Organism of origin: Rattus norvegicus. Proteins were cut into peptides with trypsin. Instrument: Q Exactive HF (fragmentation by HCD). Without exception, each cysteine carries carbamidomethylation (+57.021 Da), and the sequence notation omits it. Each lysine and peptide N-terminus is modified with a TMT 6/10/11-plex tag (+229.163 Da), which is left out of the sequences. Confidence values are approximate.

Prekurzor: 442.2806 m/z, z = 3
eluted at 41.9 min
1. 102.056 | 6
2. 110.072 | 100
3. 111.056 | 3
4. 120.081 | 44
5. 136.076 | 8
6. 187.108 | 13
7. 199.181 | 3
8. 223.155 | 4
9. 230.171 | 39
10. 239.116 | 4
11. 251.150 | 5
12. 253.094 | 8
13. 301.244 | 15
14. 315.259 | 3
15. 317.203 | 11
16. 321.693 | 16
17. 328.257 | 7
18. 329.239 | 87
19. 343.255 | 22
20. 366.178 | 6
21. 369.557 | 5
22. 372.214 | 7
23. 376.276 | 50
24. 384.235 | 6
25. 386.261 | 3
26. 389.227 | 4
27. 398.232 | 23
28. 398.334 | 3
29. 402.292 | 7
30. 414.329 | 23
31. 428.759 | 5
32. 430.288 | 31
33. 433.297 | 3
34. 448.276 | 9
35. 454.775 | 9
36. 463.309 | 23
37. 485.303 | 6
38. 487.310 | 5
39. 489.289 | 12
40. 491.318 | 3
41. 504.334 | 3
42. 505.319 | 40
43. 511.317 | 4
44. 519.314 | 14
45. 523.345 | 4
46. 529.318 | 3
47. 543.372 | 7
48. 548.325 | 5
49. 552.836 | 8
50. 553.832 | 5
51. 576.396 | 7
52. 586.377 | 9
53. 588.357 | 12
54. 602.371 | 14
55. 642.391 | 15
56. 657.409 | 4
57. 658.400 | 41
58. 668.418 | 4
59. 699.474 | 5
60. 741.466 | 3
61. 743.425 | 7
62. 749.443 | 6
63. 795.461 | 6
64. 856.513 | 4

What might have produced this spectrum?
ASTIFLSK
Probability: 98%
Not ruled out: none

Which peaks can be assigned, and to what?
120.08: F immonium
223.16: y(2)-H2O²⁺
230.17: intact tag
376.28: y(1)
463.31: y(2)
489.29: b(3)
576.40: y(3)
602.37: b(4)
749.44: b(5)

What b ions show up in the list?
b3, b4 and b5.

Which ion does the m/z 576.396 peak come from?
You are looking at y(3) at m/z 576.396, which corresponds to the last 3 residues (LSK), charge 1+.

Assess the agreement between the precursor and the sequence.
Theory gives m/z 442.2795; the error is then +2.4 ppm.

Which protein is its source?
Cyclin Y-like 1 (Ccnyl1, F1M4U0), residues 90 to 97; the same sequence is also encoded elsewhere (other genes: 2).